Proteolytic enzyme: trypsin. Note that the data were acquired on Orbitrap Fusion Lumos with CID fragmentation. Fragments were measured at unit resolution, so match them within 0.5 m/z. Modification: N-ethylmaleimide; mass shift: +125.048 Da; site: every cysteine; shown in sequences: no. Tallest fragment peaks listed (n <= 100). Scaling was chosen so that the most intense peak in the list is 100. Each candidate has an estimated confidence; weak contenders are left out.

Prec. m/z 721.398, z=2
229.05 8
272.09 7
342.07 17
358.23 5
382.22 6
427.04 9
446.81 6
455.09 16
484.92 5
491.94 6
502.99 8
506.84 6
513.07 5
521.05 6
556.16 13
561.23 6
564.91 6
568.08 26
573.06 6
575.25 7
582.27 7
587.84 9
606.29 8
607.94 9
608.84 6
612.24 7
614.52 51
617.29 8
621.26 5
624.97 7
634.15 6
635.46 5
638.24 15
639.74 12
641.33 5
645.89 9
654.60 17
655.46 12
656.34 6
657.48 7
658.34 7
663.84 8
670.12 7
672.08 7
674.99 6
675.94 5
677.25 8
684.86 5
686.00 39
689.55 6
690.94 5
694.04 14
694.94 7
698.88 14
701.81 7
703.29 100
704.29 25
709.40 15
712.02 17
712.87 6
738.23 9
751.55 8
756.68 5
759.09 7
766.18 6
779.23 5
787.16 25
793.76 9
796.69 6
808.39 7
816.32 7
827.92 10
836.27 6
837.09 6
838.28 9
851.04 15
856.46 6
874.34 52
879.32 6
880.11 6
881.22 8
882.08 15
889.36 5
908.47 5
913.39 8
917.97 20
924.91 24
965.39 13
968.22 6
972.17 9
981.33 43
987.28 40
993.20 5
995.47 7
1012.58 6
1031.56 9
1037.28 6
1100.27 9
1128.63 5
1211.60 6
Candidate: DILIISTPTDTPR [0.99]
Mods: none
Formula: C63H108N16O22
Cleavages seen: 7 of 12
Observed mass: 1440.781 Da
Order not fixed by the main ion series: D1-I2, P8-T11, P12-R13
Fragment assignments: b(2) 229.05, y(2) 272.09, b(3) 342.07, a(4) 427.04, b(4) 455.09, b(5) 568.08, y(6) 686.00, precursor-H2O++ 712.02, b(7)-H2O 738.23, y(7) 787.16, y(8) 874.34, y(9) 987.28, y(10) 1100.27